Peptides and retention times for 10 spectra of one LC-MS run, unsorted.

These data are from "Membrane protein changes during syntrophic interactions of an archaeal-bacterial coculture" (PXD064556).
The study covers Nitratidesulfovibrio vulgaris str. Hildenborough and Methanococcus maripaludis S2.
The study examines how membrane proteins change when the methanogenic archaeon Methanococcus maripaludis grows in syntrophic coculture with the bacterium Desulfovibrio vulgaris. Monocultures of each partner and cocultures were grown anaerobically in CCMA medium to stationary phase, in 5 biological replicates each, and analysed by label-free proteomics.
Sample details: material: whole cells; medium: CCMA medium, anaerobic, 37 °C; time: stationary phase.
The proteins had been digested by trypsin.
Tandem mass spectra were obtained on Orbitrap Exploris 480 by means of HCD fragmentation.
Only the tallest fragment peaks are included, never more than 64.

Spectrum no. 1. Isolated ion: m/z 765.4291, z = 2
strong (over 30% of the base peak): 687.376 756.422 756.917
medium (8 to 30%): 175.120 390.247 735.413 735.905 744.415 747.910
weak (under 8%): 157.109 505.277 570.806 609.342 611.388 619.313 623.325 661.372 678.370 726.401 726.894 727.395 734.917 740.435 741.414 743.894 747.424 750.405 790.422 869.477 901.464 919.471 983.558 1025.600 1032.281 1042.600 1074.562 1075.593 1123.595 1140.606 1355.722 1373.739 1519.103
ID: RVLLEEERDSKR (confidence 0.99)
Peak annotations:
y1	175.120
y3	390.247
y4	505.277
y5	661.372
y6	790.422
y7	919.471
y11	1373.739
y11++	687.376
b5	611.388
b6	740.435
b7	869.477
b9	1140.606
b9++	570.806
b11	1355.722
b11++	678.370
y1-H2O	157.109
y7-H2O	901.464
b9-NH3	1123.595
parent-H2O++	756.422
parent-NH3++	756.917
tR = 9.1 min

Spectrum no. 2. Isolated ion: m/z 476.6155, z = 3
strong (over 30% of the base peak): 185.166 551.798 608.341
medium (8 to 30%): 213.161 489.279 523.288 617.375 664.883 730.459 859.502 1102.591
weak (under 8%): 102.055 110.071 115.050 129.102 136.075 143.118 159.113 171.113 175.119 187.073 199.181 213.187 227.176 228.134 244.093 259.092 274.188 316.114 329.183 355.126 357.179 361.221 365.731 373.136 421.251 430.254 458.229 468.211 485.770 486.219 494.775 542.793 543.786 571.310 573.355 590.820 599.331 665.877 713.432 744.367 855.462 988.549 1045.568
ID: VLLGGEEIKQSVR (confidence 0.99)
Peak annotations:
y1	175.119
y2	274.188
y3	361.221
y4	489.279
y5	617.375
y6	730.459
y6++	365.731
y7	859.502
y7++	430.254
y8	988.549
y8++	494.775
y9	1045.568
y9++	523.288
y10	1102.591
y10++	551.798
y11++	608.341
y12++	664.883
b2	213.161
y6-NH3	713.432
y7-H2O++	421.251
y8-H2O++	485.770
y10-H2O++	542.793
y11-H2O++	599.331
a2	185.166
int GG	115.050
int LG-CO	143.118
int LG	171.113
int GE	187.073
int LL-CO	199.181
int LL	227.176
int LGG	228.134
int GGE	244.093
int EE	259.092
int GEE	316.114
int LGGE	357.179
int GGEE	373.136
imm. E	102.055
tR = 19.9 min

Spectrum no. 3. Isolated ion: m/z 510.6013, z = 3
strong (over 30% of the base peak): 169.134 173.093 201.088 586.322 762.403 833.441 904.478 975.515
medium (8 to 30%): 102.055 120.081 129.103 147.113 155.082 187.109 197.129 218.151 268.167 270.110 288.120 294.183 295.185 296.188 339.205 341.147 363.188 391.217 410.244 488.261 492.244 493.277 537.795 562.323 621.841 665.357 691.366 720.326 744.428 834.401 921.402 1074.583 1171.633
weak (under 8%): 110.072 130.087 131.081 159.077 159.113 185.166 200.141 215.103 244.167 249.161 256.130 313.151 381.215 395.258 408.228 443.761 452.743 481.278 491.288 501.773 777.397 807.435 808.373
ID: AESAPVAAAAEAKTDK (confidence 0.99)
Peak annotations:
y1	147.113
y3	363.188
y4	491.288
y5	562.323
y6	691.366
y7	762.403
y8	833.441
y9	904.478
y9++	452.743
y10	975.515
y10++	488.261
y11	1074.583
y11++	537.795
y12	1171.633
y12++	586.322
y13++	621.841
y14++	665.357
b2	201.088
b3	288.120
y1-H2O	129.103
y1-NH3	130.087
b3-H2O	270.110
b4-H2O	341.147
a2	173.093
int SA-CO	131.081
int SA	159.077
int PV-CO	169.134
int PV	197.129
int AK	200.141
int SAP	256.130
int APV	268.167
int APVA	339.205
int PVAAA	410.244
int PVAAAA	481.278
imm. E	102.055
tR = 11.5 min

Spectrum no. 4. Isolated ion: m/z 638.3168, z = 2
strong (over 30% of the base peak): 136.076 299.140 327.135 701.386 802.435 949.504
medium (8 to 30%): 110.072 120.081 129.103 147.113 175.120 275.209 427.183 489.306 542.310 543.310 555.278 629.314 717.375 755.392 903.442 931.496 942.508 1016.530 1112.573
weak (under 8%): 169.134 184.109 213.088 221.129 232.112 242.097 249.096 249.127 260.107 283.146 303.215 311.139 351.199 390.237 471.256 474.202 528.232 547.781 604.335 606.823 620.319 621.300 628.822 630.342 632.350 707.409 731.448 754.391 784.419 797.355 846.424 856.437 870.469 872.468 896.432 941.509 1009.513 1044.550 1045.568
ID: YYFTPDVDKK (confidence 0.99)
Peak annotations:
y1	147.113
y2	275.209
y3	390.237
y4	489.306
y5	604.335
y6	701.386
y6++	351.199
y7	802.435
y8	949.504
y9	1112.573
b2	327.135
b3	474.202
y1-H2O	129.103
y7-H2O	784.419
y8-H2O	931.496
y9-H2O++	547.781
a2	299.140
parent-H2O++	629.314
int PD	213.088
int FT-CO	221.129
int FT	249.127
int YF-CO	283.146
int YF	311.139
int PDVD	427.183
int PDVDK	555.278
imm. F	120.081
imm. Y	136.076
tR = 20.1 min

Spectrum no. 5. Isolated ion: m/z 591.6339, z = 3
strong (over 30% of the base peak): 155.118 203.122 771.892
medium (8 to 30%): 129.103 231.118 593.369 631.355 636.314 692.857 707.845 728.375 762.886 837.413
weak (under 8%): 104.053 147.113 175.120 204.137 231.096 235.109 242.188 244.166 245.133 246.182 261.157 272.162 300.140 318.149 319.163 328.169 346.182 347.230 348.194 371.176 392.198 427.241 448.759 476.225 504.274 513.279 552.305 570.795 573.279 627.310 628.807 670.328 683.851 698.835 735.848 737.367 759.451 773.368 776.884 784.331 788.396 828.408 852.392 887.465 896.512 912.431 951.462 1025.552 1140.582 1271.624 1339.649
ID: VMSAIMDEHKGRVDGK (confidence 0.99)
Peak annotations:
y1	147.113
y2	204.137
y3	319.163
y6	631.355
y7	759.451
y8	896.512
y8++	448.759
y9	1025.552
y9++	513.279
y10	1140.582
y10++	570.795
y11	1271.624
y11++	636.314
y12++	692.857
y13++	728.375
y14++	771.892
y15++	837.413
b2	231.118
b3	318.149
y1-H2O	129.103
y9-H2O++	504.274
y11-H2O++	627.310
y12-H2O++	683.851
y14-H2O++	762.886
y15-H2O++	828.408
b3-H2O	300.140
b4-H2O	371.176
a2	203.122
int IM	245.133
int SAI	272.162
imm. M	104.053
tR = 11.4 min

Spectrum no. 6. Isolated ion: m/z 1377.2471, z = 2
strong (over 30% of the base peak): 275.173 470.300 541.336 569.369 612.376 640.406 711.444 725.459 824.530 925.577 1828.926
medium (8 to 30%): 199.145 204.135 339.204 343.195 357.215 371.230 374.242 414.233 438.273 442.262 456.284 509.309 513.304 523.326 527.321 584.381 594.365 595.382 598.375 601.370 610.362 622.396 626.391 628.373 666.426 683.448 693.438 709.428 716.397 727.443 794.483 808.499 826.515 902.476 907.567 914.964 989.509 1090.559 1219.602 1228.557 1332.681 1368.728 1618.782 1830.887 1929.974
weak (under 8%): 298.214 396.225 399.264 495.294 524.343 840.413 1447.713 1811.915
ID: VVVTGLAALTPLGNDIETSWDNLVAGK (confidence 0.99)
Peak annotations:
y2	204.135
y3	275.173
y4	374.242
y6	601.370
y7	716.397
y8	902.476
y9	989.509
y10	1090.559
y11	1219.602
y12	1332.681
y13	1447.713
y15	1618.782
y17	1828.926
y17++	914.964
y18	1929.974
b2	199.145
b3	298.214
b4	399.264
b5	456.284
b6	569.369
b7	640.406
b8	711.444
b9	824.530
b10	925.577
y4-NH3	357.215
y5-NH3	470.300
b5-H2O	438.273
b7-H2O	622.396
b8-H2O	693.438
b10-H2O	907.567
a8	683.448
parent-NH3++	1368.728
int VTGL	371.230
tR = 56.1 min

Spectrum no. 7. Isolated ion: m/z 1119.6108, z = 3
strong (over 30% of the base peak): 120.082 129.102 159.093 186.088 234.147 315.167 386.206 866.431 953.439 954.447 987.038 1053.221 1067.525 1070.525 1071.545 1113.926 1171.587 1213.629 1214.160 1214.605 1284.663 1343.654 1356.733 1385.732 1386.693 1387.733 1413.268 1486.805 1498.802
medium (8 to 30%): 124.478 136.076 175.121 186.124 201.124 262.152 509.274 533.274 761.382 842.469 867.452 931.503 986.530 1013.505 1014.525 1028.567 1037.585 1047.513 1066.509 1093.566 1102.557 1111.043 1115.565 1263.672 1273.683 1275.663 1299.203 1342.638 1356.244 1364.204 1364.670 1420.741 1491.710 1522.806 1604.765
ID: SLNAFLDAVKDVLASEGKLTLTGFGTFAVESR (confidence 0.90)
Peak annotations:
y1	175.121
y2	262.152
y8	866.431
y9	1013.505
y10	1070.525
y11	1171.587
y12	1284.663
y13	1385.732
y14	1498.802
y16++	842.469
y23++	1213.629
b2	201.124
b3	315.167
b4	386.206
b5	533.274
b7	761.382
b9	931.503
b12	1273.683
b19++	986.530
b20-NH3++	1028.567
parent-NH3+++	1113.926
imm. F	120.082
tR = 57.4 min

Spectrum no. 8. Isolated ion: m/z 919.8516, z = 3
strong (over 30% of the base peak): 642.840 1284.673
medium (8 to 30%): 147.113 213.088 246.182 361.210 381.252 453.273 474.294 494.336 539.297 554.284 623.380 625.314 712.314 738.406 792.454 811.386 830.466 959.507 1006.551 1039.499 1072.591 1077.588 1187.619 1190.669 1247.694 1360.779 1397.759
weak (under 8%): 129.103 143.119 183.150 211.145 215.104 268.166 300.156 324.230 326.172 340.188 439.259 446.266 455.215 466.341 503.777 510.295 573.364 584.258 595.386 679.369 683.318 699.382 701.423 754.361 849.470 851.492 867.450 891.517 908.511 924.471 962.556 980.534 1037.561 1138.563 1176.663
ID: GLPLLEPEIVDALLPDLEEQVLDVK (confidence 0.98)
Peak annotations:
y1	147.113
y2	246.182
y3	361.210
y4	474.294
y5	573.364
y6	701.423
y7	830.466
y8	959.507
y9	1072.591
y10	1187.619
y11	1284.673
y11++	642.840
y12	1397.759
y12++	699.382
b3	268.166
b4	381.252
b5	494.336
b6	623.380
b8	849.470
b9	962.556
b11	1176.663
b12	1247.694
b13	1360.779
y1-H2O	129.103
a2	143.119
a5	466.341
a6	595.386
int LP-CO	183.150
int LP	211.145
int PD	213.088
int VD	215.104
int DAL	300.156
int LPL	324.230
int LPD	326.172
int LEP	340.188
int PEIV	439.259
int PLLE	453.273
int PDLE	455.215
int PEIVD	554.284
int PDLEE	584.258
int PLLEPE	679.369
int PDLEEQ	712.314
tR = 56.5 min

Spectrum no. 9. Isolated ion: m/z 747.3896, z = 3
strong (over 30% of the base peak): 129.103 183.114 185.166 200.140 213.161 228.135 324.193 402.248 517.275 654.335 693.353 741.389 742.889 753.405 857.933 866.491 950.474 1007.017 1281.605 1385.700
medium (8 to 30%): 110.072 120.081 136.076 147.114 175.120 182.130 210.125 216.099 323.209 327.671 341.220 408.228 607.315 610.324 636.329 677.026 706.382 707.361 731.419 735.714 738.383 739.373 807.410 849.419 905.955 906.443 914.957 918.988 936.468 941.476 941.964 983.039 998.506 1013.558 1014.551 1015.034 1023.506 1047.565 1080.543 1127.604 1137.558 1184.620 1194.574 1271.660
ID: QVIANTEVNSGNFLVHDGVAR (confidence 0.99)
Peak annotations:
y1	175.120
y4	402.248
y5	517.275
y6	654.335
y6++	327.671
y7	753.405
y8	866.491
y9	1013.558
y10	1127.604
y11	1184.620
y12	1271.660
y12++	636.329
y13	1385.700
y13++	693.353
y14++	742.889
y15++	807.410
y16++	857.933
y17++	914.957
y18++	950.474
y19++	1007.017
b2	228.135
b3	341.220
y16-NH3++	849.419
y17-H2O++	905.955
y17-NH3++	906.443
y18-H2O++	941.476
y18-NH3++	941.964
y19-NH3++	998.506
b2-H2O	210.125
b3-H2O	323.209
b3-NH3	324.193
b6-NH3	610.324
b7-H2O	738.383
b7-NH3	739.373
a2	200.140
parent-H2O+++	741.389
int NT	216.099
imm. H	110.072
imm. F	120.081
Probable second peptide in the scan: IVSGGGSTEVELSMK, 2+, precursor 747.38. Ions: y1 147.114, b2 213.161, y5 607.315, y6 706.382, y9 1023.506, y11 1137.558, y12 1194.574, y13 1281.605
tR = 26.7 min

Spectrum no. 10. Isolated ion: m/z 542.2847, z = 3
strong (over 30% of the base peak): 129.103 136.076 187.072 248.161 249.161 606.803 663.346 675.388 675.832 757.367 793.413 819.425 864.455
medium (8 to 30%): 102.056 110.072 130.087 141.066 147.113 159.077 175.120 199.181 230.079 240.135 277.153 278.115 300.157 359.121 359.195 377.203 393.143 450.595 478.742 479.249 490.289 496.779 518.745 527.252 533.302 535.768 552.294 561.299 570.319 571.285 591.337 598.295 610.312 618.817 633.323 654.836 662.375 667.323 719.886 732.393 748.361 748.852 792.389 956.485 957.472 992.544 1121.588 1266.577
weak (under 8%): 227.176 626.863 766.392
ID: GELIAANHSVSEIER (confidence 0.99)
Peak annotations:
y1	175.120
y5	633.323
y6	732.393
y7	819.425
y8	956.485
y8++	478.742
y9++	535.768
y10++	571.285
y11++	606.803
y12++	663.346
y13++	719.886
b2	187.072
b3	300.157
y9-NH3++	527.252
y11-NH3++	598.295
y12-NH3++	654.836
a2	159.077
imm. E	102.056
imm. H	110.072
Probable second peptide in the scan: IYNDEKAMATIETK, 3+, precursor 542.94. Ions: y1 147.113, y2 248.161, b2 277.153, y3 377.203, y4 490.289, y5 591.337, y6 662.375, y7 793.413, y8 864.455, y9 992.544, y10 1121.588
tR = 19.4 min